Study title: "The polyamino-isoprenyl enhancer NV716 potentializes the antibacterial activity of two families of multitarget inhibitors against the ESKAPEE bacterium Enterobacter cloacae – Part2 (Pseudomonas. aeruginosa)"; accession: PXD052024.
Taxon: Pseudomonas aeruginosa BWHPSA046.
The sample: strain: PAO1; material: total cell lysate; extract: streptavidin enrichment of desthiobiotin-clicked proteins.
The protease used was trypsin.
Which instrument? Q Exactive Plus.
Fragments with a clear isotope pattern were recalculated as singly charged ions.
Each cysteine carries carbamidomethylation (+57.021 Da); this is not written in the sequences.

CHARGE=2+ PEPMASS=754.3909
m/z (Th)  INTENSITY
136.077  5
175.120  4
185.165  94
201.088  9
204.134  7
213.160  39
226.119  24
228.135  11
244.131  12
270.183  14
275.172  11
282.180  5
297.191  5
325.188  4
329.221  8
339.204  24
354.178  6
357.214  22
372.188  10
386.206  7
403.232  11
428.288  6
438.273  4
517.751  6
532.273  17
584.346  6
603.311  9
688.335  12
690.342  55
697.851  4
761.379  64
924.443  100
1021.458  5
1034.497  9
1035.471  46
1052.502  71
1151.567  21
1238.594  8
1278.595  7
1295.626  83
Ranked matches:
1. LVGSVQYASAEQAGK (near certain, 99%)
Error: -0.4 ppm | Bond coverage: 13 of 14 | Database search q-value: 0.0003 | Precursor neutral mass: 1506.767 Da
Identified fragments:
mz,ion
136.077,Imm-Y
185.165,a2
201.088,AE internal
204.134,y2
213.160,b2
226.119,VGS-18 internal
228.135,VQ internal
244.131,VGS internal
270.183,b3
275.172,y3
329.221,a4
339.204,b4-18
357.214,b4
372.188,y8-18^2
386.206,y4-17
403.232,y4
438.273,b5-18
517.751,y10-18^2
532.273,y5
584.346,b6
603.311,y6
690.342,y7
697.851,y14^2
761.379,y8
924.443,y9
1034.497,y10-18
1035.471,y10-17
1052.502,y10
1151.567,y11
1238.594,y12
1278.595,y13-17
1295.626,y13